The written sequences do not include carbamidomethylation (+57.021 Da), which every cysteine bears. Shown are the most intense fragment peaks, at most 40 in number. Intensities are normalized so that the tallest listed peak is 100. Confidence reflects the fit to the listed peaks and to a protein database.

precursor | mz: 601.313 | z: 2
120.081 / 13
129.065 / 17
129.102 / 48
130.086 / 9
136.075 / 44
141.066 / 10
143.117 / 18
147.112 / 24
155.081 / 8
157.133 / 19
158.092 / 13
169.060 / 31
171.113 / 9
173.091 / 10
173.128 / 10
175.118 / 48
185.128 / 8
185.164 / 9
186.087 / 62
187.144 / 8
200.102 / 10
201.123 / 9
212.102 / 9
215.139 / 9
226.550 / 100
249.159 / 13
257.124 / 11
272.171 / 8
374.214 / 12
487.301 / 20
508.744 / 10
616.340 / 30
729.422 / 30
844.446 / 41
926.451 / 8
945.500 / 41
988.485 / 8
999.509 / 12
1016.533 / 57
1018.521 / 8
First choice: GQATDIEIQAR
Match probability: 99%
Elemental formula: C49H84N16O19
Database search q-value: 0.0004
Order not shown by the fragments: G1-Q2, Q9-A10
Ion assignments: 155.081 (internal AT-H2O) | 158.092 (a2) | 169.060 (b2-NH3) | 173.091 (internal AT) | 175.118 (y1) | 186.087 (b2) | 200.102 (internal QA) | 257.124 (b3) | 374.214 (y3) | 487.301 (y4) | 616.340 (y5) | 729.422 (y6) | 844.446 (y7) | 945.500 (y8) | 999.509 (y9-NH3) | 1016.533 (y9)

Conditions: Recorded for this sample: material: tomb wall material. The proteins were cleaved with trypsin. Data acquired on Orbitrap Exploris 480.